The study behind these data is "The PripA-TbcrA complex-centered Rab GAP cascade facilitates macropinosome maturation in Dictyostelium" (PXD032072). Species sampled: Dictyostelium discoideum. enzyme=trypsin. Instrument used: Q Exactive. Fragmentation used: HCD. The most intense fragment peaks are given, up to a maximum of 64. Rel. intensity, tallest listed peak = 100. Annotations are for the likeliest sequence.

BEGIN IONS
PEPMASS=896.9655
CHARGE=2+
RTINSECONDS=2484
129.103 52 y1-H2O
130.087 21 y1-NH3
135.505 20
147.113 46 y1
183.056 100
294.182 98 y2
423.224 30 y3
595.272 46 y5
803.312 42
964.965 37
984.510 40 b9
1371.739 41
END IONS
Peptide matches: {"RIGQEVEATTLGDEFK": "90%"}
PTMs: none
Elemental formula: C77H125N21O28
Share of listed intensity explained: 58%
Bond coverage: 5 of 15
Organism: Dictyostelium discoideum
Observed mass: 1791.916 Da